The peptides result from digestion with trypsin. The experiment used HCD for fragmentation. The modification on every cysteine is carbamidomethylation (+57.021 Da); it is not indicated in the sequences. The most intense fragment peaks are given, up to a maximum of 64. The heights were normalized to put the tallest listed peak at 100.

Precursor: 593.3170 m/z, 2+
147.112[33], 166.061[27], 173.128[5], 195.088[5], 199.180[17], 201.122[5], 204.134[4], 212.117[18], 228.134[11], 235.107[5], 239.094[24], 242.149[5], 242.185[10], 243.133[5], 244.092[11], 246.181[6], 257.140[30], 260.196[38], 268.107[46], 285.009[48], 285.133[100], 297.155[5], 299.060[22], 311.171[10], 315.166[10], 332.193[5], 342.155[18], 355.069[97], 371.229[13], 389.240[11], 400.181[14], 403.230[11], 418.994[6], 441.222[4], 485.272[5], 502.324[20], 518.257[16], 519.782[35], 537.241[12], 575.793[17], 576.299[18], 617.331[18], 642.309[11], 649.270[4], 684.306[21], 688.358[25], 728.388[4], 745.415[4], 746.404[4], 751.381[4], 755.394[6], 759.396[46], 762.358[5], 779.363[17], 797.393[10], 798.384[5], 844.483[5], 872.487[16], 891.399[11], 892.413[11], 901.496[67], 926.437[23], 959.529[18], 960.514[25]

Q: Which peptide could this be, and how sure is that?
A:
  FHGVQDIEIK - 99%

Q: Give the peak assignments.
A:
  147.112 y1 +K
  260.196 y2 +I
  389.240 y3 +E
  502.324 y4 +I
  745.415 y6 +QD
  844.483 y7 +V
  901.496 y8 +G
  519.782 y9^2 +H
  285.133 b2 +FH
  342.155 b3 +G
  441.222 b4 +V
  684.306 b6 +QD
  797.393 b7 +I
  926.437 b8 +E
  242.185 y2-H2O
  371.229 y3-H2O
  728.388 y6-NH3
  257.140 a2
  400.181 GVQD internal